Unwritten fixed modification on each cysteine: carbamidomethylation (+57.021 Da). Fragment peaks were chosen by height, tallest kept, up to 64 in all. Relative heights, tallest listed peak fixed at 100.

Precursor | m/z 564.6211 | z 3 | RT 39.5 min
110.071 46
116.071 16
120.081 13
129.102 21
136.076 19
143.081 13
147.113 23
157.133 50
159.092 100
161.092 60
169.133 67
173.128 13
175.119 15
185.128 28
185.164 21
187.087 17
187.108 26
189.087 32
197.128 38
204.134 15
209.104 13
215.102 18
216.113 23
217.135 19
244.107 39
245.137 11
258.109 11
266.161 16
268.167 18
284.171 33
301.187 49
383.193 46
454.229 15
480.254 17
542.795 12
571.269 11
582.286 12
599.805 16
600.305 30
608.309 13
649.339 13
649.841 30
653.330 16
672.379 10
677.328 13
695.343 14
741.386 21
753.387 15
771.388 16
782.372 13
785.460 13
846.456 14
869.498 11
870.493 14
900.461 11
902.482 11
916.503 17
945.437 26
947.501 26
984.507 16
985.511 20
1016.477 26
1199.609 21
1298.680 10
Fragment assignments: 147.113 is y1 +K | 204.134 is y2 +G | 301.187 is y3 +P | 753.387 is y7 | 900.461 is y8 +F | 209.104 is b2 +HA | 480.254 is b5 +ISA | 608.309 is b6 +Q | 695.343 is b7 +S | 129.102 is y1-H2O | 187.108 is y2-NH3 | 677.328 is b7-H2O | 110.071 is immonium H | 120.081 is immonium F | 136.076 is immonium Y
Leading candidate: HAISAQSPFAFYAPGK
Match probability: 99%
Close rivals: none close
PTMs: none
Precursor error: -3.1 ppm
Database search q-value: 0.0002
Source protein: 17-beta hydroxysteroid dehydrogenase 2 (HSD17B2, Q0PHW6)
Protein's organism: Bos taurus
Residues the ladder does not order: H1-A2, I3-A5, A10-A13

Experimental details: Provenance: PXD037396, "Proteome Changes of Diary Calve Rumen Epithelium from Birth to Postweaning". The sample material stems from Bos taurus. The study follows how the rumen epithelium of dairy calves changes in protein make-up from birth to after weaning. Male Holstein calves were sampled at day 0, 30, 60 and 90 of age, five per age. Their rumen epithelium was profiled by label-free shotgun proteomics. Enzyme: trypsin. MS2 spectra: HCD, acquired on Q Exactive HF.